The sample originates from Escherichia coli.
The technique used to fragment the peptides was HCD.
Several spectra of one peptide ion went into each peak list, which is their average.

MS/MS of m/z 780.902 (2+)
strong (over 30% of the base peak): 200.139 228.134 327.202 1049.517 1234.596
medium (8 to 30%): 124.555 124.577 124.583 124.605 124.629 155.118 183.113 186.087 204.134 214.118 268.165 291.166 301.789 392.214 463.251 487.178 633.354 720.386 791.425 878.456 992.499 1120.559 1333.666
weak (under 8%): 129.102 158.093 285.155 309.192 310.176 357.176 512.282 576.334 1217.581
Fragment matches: 204.13 y2; 291.17 y3; 392.21 y4; 463.25 y5; 576.33 y6; 633.35 y7; 720.39 y8; 791.43 y9; 878.46 y10; 992.50 y11; 1049.52 y12; 1120.56 y13; 1234.60 y14; 1333.67 y15; 228.13 b2; 327.20 b3; 512.28 b5; 129.10 y1-18; 1217.58 y14-17; 309.19 b3-18; 310.18 b3-17; 200.14 a2; 158.09 int(NA-28); 186.09 int(NA); 214.12 int(VN); 285.16 int(VNA)
Candidates:
#1 NLVNAGNSASGLATSGK - 0.99
Elemental formula: C63H109N21O25
Intensity explained: 81%
Protein's organism: Escherichia coli